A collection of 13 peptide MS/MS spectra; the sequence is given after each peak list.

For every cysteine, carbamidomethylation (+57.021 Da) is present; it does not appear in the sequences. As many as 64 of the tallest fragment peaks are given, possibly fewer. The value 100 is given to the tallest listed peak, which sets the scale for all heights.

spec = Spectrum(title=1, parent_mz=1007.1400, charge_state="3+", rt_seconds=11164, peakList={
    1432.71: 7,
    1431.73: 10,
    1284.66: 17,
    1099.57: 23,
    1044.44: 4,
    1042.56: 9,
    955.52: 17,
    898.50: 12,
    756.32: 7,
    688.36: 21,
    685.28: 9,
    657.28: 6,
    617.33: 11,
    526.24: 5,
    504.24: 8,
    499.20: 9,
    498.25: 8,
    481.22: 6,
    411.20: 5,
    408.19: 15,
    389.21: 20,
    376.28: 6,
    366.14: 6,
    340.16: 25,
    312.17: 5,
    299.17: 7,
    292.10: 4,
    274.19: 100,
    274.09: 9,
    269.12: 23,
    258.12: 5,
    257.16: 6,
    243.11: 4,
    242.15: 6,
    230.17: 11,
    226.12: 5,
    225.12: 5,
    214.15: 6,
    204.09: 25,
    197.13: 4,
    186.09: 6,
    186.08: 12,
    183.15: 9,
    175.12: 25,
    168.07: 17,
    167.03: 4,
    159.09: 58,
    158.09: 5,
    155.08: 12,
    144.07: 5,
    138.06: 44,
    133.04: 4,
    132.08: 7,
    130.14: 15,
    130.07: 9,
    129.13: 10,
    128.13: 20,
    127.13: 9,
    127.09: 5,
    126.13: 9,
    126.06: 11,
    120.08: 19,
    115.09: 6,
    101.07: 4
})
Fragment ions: y1 (175.12), y2 (274.19), y3 (389.21), y4 (504.24), y5 (617.33), y6 (688.36), y8 (898.50), y9 (955.52), y10 (1042.56), y11 (1099.57), y13 (1284.66), y14 (1431.73), b2 (242.15), b3 (299.17), y1-NH3 (158.09), y2-NH3 (257.16), b2-NH3 (225.12), b5-NH3 (499.20), b6-NH3 (685.28), b7-NH3 (756.32), b10-H2O (1044.44), a1 (101.07), a2 (214.15), internal PG-CO (127.09), internal PG (155.08), internal NA (186.09), internal APG (226.12), internal GNA (243.11), internal WA (258.12), internal PGN (269.12), internal APGN (340.16), internal PGNAW (526.24), F immonium (120.08), C(cam) immonium (133.04), W immonium (159.09)
Possible identities:
- QLGCGWAMSAPGNAWFGQGSGPIALDDVR selected as M+1, 0.90

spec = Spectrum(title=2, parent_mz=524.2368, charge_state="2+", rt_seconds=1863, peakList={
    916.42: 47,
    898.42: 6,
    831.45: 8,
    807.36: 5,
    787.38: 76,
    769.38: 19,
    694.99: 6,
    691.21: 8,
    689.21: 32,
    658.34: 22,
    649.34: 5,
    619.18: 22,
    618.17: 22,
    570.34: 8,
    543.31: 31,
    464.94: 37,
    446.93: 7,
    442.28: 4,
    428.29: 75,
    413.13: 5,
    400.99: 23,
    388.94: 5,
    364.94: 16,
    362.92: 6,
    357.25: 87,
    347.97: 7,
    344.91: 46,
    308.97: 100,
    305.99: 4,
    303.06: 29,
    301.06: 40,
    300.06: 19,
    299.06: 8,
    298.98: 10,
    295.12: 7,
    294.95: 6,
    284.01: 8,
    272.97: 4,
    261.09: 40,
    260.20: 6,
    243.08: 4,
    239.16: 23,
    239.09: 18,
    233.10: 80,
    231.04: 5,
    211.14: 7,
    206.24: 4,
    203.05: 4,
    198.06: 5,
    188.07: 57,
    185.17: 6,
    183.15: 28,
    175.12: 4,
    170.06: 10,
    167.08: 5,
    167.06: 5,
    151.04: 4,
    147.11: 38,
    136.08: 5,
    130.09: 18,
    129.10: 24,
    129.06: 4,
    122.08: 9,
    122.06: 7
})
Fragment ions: y1 (147.11), y2 (260.20), y3 (357.25), y4 (428.29), y5 (543.31), y6 (658.34), y7 (787.38), y8 (916.42), b2 (261.09), y1-H2O (129.10), y1-NH3 (130.09), y7-H2O (769.38), y8-H2O (898.42), b2-H2O (243.08), a2 (233.10), internal PI-CO (183.15), internal PI (211.14)
Possible identities:
- MEEDDAPIK, 0.99

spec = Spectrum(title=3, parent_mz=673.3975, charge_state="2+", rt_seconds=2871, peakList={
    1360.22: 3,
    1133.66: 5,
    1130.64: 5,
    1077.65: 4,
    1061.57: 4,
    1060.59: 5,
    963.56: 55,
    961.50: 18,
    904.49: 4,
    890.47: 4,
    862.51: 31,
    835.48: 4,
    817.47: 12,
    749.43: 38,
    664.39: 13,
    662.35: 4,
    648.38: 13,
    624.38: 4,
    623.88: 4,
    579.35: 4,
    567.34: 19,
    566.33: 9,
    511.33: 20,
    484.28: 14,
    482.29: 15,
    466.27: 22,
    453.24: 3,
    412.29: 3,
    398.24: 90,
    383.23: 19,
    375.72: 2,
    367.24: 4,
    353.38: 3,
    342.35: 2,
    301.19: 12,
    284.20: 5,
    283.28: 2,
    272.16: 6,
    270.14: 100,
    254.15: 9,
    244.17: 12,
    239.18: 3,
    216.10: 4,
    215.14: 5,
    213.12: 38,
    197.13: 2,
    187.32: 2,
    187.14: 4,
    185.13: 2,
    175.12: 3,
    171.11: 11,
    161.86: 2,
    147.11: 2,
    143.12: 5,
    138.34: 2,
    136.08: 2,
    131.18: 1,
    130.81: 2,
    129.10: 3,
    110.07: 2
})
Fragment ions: y1 (147.11), y2 (244.17), y3 (301.19), y4 (398.24), y5 (511.33), y6 (648.38), y7 (749.43), y8 (862.51), y9 (963.56), y9 2+ (482.29), y11 (1133.66), y11 2+ (567.34), y12 2+ (623.88), b2 (213.12), b3 (270.14), b4 (383.23), b5 (484.28), y1-H2O (129.10), b5-H2O (466.27), b6-H2O (579.35), a2 (185.13), precursor-H2O 2+ (664.39), internal LG-CO (143.12), internal LG (171.11), internal LT-CO (187.14), internal LT-H2O (197.13), internal LT (215.14), internal GLT-H2O (254.15), internal GLT (272.16), internal LGL (284.20), internal TLTH (453.24), H immonium (110.07), y12 2+ M+1 (624.38)
Possible identities:
- (+42.01)-GLGLTLTHLPGPK, 0.99

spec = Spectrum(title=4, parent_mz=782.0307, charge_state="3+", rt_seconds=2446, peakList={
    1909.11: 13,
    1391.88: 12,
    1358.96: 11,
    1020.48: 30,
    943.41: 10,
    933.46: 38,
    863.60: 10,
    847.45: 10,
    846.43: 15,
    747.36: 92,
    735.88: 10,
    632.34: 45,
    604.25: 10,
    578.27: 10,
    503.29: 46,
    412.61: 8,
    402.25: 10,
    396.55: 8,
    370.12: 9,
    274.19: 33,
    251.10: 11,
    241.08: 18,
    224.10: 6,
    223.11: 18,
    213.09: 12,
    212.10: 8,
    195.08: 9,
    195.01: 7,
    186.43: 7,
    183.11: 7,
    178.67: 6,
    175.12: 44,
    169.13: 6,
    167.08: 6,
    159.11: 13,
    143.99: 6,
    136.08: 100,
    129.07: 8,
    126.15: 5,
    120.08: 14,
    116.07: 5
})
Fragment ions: y1 (175.12), y2 (274.19), y3 (402.25), y4 (503.29), y5 (632.34), y6 (747.36), y7 (846.43), y8 (933.46), b2-H2O (241.08), b3-H2O (370.12), b9-H2O (943.41), internal SY-CO (223.11), internal SY (251.10), Y immonium (136.08)
Possible identities:
- EEETNSVATLSYSSVDETQVR, 0.90

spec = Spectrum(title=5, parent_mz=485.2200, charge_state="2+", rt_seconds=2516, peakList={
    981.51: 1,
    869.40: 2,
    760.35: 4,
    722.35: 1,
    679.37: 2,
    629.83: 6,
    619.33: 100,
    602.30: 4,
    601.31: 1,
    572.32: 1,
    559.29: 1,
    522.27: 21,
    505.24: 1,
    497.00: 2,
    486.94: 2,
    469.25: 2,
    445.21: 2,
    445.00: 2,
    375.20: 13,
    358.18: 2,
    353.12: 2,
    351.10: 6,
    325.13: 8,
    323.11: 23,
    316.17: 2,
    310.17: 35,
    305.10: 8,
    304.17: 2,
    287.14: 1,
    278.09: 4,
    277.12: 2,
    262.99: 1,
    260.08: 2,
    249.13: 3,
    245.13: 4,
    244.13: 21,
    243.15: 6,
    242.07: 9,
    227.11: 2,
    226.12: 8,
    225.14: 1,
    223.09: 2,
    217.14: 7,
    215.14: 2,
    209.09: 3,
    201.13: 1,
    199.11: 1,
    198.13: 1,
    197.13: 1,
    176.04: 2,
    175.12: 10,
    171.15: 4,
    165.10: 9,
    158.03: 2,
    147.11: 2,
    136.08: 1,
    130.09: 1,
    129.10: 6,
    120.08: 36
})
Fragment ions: y1 (175.12), y2 (304.17), y3 (375.20), y4 (522.27), y5 (619.33), y5 2+ (310.17), y2-NH3 (287.14), y3-NH3 (358.18), y4-NH3 (505.24), y5-NH3 (602.30), internal PF-CO (217.14), internal PF (245.13), internal PFA (316.17), internal PFAE (445.21), F immonium (120.08)
Possible identities:
- (+43.01)-FCPFAER, 0.99

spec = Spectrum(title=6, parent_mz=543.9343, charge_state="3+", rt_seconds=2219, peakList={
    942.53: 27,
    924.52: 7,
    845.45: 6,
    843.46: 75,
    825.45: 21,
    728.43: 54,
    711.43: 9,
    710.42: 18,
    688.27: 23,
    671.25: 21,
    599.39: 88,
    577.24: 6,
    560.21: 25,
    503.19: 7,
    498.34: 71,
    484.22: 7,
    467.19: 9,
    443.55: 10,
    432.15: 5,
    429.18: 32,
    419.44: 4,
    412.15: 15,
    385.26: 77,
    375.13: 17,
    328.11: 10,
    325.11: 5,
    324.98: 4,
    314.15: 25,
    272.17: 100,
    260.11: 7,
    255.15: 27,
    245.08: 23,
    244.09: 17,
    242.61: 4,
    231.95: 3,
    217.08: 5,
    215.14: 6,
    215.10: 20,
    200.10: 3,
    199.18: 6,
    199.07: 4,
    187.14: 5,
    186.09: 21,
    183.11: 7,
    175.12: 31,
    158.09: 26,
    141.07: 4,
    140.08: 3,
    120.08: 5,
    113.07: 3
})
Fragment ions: y1 (175.12), y2 (272.17), y3 (385.26), y4 (498.34), y5 (599.39), y6 (728.43), y7 (843.46), y8 (942.53), b2 (186.09), b3 (314.15), b4 (429.18), b5 (560.21), b6 (688.27), y2-NH3 (255.15), y6-H2O (710.42), y7-H2O (825.45), y8-H2O (924.52), b4-NH3 (412.15), b6-NH3 (671.25), a2 (158.09), internal TL-CO (187.14), internal AQ (200.10), internal VD (215.10), internal TL (215.14), internal DE-CO (217.08), internal QD (244.09), internal DE (245.08), internal MQ (260.11), internal QDM (375.13), internal QDMQ (503.19)
Possible identities:
- NAQDMQVDETLIPR, 0.99

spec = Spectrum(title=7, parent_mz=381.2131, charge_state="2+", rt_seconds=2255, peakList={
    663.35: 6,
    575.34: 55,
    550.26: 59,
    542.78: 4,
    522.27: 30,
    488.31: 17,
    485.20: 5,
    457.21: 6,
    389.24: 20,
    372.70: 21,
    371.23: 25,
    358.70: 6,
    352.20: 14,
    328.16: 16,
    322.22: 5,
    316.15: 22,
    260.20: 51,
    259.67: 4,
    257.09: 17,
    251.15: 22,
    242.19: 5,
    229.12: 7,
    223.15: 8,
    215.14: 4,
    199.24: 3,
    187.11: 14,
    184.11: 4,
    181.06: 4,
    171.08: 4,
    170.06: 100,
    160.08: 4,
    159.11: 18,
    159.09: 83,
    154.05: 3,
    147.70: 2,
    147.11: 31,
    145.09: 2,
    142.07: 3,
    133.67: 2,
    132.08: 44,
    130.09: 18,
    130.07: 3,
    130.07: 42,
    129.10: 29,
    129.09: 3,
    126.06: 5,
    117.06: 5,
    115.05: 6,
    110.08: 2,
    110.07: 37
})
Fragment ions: y1 (147.11), y2 (260.20), y3 (389.24), y4 (488.31), y5 (575.34), y1-H2O (129.10), y1-NH3 (130.09), y2-H2O (242.19), y3-H2O (371.23), precursor-NH3 2+ (372.70), internal SVE (316.15), W immonium (159.09)
Possible identities:
- WSVELK, 0.99

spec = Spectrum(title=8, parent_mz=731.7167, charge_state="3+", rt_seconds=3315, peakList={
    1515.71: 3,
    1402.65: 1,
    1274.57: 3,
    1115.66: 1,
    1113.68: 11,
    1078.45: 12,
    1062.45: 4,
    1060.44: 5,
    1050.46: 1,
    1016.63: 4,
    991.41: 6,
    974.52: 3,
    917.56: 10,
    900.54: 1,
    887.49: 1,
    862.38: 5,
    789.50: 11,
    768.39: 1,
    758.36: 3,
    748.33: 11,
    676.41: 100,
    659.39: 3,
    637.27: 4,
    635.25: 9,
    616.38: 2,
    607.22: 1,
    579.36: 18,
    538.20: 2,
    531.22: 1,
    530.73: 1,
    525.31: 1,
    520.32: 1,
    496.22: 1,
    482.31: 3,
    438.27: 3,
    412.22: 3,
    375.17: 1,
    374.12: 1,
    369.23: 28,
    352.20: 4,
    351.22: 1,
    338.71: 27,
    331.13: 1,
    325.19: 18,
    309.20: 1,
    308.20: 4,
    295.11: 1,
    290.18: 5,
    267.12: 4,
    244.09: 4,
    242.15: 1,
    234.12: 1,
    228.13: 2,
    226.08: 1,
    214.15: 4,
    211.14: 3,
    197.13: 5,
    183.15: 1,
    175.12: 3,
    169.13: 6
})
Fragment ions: y1 (175.12), y3 (369.23), y4 (482.31), y5 (579.36), y5 2+ (290.18), y6 (676.41), y6 2+ (338.71), y7 (789.50), y8 (917.56), y9 (1016.63), y10 (1113.68), b2 (295.11), b4 (538.20), b5 (637.27), y3-H2O (351.22), y3-NH3 (352.20), y6-NH3 (659.39), b9-H2O (1062.45), a2 (267.12), internal PV-CO (169.13), internal LP-CO (183.15), internal PV (197.13), internal LP (211.14), internal QL-CO (214.15), internal EN-H2O (226.08), internal LN (228.13), internal QL (242.15), internal EN (244.09), internal LPP (308.20), internal PVQ (325.19), internal NES (331.13), internal SPVQ (412.22), internal PVQL (438.27)
Possible identities:
- MYENVLNESPVQLPPLPPR, 0.99

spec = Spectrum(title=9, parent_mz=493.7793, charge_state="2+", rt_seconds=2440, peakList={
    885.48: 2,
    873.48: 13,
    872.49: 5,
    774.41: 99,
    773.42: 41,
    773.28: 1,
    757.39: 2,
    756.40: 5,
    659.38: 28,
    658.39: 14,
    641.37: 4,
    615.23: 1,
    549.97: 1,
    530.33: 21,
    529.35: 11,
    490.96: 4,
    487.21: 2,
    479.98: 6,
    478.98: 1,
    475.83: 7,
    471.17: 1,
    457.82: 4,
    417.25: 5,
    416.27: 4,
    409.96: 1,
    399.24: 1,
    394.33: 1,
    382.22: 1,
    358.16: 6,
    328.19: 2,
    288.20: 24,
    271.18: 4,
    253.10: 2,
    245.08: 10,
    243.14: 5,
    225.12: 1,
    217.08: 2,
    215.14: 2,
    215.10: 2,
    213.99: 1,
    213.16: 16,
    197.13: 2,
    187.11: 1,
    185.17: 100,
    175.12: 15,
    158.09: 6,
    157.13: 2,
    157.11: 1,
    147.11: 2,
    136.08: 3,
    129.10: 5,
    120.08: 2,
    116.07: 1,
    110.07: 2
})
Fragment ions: y1 (175.12), y2 (288.20), y3 (417.25), y4 (530.33), y5 (659.38), y6 (774.41), y7 (873.48), b2 (213.16), b3 (328.19), y1-H2O (157.11), y1-NH3 (158.09), y2-NH3 (271.18), y5-H2O (641.37), y6-H2O (756.40), a2 (185.17), internal VD-CO (187.11), internal VD (215.10), internal EL-CO (215.14), internal DE-CO (217.08), internal EL-H2O (225.12), internal EL (243.14), internal DE (245.08), internal DEL (358.16), internal DELQ(+0.98) (487.21)
Possible identities:
- LVDELQ(+0.98)LR, 0.90

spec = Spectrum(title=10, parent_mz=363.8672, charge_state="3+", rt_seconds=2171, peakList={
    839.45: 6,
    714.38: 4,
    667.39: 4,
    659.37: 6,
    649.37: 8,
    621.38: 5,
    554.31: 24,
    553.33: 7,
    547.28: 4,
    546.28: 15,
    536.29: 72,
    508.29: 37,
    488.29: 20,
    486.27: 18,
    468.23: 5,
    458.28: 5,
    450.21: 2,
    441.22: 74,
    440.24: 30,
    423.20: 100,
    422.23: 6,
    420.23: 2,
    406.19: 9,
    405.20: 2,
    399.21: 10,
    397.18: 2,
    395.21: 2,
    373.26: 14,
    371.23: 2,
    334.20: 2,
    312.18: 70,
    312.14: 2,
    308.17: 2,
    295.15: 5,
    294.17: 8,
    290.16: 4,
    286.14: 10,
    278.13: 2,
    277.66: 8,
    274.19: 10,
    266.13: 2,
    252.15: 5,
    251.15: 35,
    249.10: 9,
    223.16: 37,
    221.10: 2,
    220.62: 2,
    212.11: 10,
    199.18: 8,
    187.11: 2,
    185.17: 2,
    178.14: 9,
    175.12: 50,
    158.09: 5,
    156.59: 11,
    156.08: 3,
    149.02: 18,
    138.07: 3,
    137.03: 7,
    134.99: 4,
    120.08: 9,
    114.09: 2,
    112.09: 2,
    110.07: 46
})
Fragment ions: y1 (175.12), y2 (312.18), y2 2+ (156.59), y3 (441.22), y4 (554.31), y4 2+ (277.66), y5 (667.39), y5 2+ (334.20), y7 (839.45), y7 2+ (420.23), b2 (251.15), b3 (308.17), b4 (423.20), b5 (536.29), b6 (649.37), y1-NH3 (158.09), y2-H2O (294.17), y2-NH3 (295.15), b3-H2O (290.16), b4-H2O (405.20), a2 (223.16), a4 (395.21), a5 (508.29), a6 (621.38), internal IGD (286.14), H immonium (110.07), R-NH3 immonium (112.09)
Possible identities:
- HIGDLLQ(+0.98)HR, 0.99

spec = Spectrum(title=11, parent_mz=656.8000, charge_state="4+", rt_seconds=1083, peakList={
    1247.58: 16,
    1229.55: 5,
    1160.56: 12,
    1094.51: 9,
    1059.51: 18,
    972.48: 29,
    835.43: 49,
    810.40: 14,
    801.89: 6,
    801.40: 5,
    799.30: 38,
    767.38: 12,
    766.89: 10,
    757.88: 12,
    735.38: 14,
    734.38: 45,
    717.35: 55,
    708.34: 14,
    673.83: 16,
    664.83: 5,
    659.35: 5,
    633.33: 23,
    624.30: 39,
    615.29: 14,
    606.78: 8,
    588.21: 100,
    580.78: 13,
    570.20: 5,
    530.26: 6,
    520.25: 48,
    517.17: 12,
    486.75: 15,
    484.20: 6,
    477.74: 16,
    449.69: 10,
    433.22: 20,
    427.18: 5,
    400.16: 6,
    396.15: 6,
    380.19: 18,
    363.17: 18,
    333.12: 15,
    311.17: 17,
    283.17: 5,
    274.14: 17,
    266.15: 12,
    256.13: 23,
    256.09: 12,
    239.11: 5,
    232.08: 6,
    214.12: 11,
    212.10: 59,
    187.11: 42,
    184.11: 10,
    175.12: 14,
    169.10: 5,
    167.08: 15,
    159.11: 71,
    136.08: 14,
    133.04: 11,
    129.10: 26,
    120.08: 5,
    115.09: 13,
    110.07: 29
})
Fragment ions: y1 (175.12), y5 (433.22), y6 (520.25), y7 (633.33), y8 (734.38), y9 (835.43), y10 (972.48), y10 2+ (486.75), y11 (1059.51), y11 2+ (530.26), y12 (1160.56), y12 2+ (580.78), y13 (1247.58), y13 2+ (624.30), y14 2+ (673.83), y15 2+ (717.35), y16 2+ (766.89), y17 2+ (810.40), y10-H2O 2+ (477.74), y13-H2O 2+ (615.29), y14-H2O 2+ (664.83), y15-H2O 2+ (708.34), y16-H2O 2+ (757.88), y17-H2O 2+ (801.40), y17-NH3 2+ (801.89), internal VS-CO (159.11), internal AP (169.10), internal PN-CO (184.11), internal VS (187.11), internal PN (212.10), internal NV (214.12), internal CA (232.08), internal HT (239.11), internal SVS-H2O (256.13), internal SVS (274.14), internal PNV (311.17), H immonium (110.07), C(cam) immonium (133.04), y16 2+ M+1 (767.38)
Possible identities:
- (+43.01)-M(+15.99)SGECAPNVSVSVSTSHTTISGGGSR, 0.99

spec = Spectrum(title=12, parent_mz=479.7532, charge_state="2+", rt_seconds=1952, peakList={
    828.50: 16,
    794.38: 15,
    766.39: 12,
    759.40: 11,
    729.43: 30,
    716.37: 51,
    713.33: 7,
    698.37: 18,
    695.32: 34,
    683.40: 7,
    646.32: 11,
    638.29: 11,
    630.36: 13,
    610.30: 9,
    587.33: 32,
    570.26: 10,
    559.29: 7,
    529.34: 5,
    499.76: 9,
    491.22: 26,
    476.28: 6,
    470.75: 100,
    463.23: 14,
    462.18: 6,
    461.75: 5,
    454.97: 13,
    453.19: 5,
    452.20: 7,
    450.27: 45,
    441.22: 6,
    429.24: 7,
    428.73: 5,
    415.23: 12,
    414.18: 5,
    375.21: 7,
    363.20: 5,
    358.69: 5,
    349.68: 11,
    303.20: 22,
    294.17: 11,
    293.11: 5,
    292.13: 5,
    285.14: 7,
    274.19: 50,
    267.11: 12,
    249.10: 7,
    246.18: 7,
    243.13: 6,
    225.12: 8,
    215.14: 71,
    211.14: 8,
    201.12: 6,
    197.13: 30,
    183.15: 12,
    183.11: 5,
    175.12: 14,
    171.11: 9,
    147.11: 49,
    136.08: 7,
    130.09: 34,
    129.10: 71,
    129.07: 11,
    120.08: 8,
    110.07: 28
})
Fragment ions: y1 (147.11), y2 (246.18), y3 (303.20), y4 (450.27), y5 (587.33), y5 2+ (294.17), y6 (716.37), y6 2+ (358.69), y7 2+ (415.23), b2 (243.13), b6 (713.33), y1-H2O (129.10), y1-NH3 (130.09), b2-H2O (225.12), b4-H2O (491.22), b5-H2O (638.29), b6-H2O (695.32), b7-H2O (794.38), a2 (215.14), precursor-H2O 2+ (470.75), internal Q(+0.98)H (267.11), internal HF (285.14), internal Q(+0.98)HF (414.18), internal HFGV (441.22), H immonium (110.07), F immonium (120.08)
Possible identities:
- EIQ(+0.98)HFGVK, 0.99

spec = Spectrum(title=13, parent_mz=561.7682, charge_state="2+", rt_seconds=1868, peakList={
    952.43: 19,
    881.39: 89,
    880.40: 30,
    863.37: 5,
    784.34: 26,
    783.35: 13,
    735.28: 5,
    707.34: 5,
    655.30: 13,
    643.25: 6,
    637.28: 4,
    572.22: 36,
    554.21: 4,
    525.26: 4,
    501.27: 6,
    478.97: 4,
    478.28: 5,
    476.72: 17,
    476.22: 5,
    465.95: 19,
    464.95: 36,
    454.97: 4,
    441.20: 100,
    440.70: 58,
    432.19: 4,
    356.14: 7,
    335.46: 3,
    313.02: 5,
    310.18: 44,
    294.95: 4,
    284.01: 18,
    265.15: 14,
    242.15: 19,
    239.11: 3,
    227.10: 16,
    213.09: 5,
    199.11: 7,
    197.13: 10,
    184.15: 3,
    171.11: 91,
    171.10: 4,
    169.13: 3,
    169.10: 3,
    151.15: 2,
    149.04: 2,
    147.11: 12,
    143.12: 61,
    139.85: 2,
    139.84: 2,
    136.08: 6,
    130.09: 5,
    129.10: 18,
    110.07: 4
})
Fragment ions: y1 (147.11), y2 (310.18), y5 (655.30), y6 (784.34), y7 (881.39), y7 2+ (441.20), y8 (952.43), y8 2+ (476.72), b2 (171.11), b3 (242.15), y1-H2O (129.10), y1-NH3 (130.09), y5-H2O (637.28), y7-H2O (863.37), y7-H2O 2+ (432.19), a2 (143.12), internal AP (169.10), internal PE-CO (199.11), internal PE (227.10), internal PEE (356.14), internal PEETN(+0.98) (572.22), internal PEETN(+0.98)Y (735.28), Y immonium (136.08)
Possible identities:
- GLAPEETN(+0.98)YK, 0.99

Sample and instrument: Organism(s): Homo sapiens. Protease used: trypsin. The technique used to fragment the peptides was HCD.